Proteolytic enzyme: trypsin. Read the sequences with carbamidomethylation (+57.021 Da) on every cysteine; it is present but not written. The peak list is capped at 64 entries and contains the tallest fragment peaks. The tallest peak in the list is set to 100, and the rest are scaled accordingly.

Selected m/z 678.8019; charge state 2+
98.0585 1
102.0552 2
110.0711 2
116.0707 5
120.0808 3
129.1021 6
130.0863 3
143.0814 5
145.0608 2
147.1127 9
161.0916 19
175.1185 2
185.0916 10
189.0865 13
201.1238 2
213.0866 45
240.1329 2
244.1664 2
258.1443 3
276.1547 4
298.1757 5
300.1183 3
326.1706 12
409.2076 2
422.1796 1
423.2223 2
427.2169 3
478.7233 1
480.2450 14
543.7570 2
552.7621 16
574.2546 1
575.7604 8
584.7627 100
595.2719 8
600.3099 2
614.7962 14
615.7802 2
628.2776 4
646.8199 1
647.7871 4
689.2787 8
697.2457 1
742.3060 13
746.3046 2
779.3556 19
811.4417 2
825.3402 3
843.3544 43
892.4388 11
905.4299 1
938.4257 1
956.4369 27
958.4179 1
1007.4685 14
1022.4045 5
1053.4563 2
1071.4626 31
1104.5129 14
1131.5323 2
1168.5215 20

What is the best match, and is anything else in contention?
- TSPDITM(+15.99)DGFEK (99%)

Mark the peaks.
584.7627 y10 2+ | 213.0866 int PD | 843.3544 y7 | 1071.4626 y9 | 956.4369 y8 | 1168.5215 y10 | 779.3556 y7-CH4SO | 161.0916 a2 | 552.7621 y10-CH4SO 2+ | 1104.5129 y10-CH4SO | 480.2450 y4 | 1007.4685 y9-CH4SO | 742.3060 y6 | 189.0865 b2 | 326.1706 int PDI | 892.4388 y8-CH4SO | 185.0916 int SP | 147.1127 y1 | 575.7604 y10-H2O 2+ | 595.2719 y5 | 689.2787 int PDITM(+15.99)D | 129.1021 y1-H2O | 628.2776 y11 2+ | 276.1547 y2 | 120.0808 F immonium | 130.0863 y1-NH3 | 300.1183 int SPD | 825.3402 y7-H2O | 427.2169 int PDIT | 258.1443 a3 | 102.0552 E immonium | 423.2223 y3 | 1053.4563 y9-H2O | 574.2546 int PDITM(+15.99) | 938.4257 y8-H2O | 478.7233 y8 2+ | 422.1796 y7 2+

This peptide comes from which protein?
Transport protein USO1 (SMACR_09359, A0A8S8ZFR5), residues 956 to 967.

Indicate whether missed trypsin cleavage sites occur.
Missed cleavages: none.

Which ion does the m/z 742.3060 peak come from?
m/z 742.3060 is assigned as y6, that is, the last 6 residues (MDGFEK), charge 1+.

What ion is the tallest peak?
m/z 584.7627 is identified as y10 2+, representing the last 10 residues (PDITMDGFEK), charge 2+.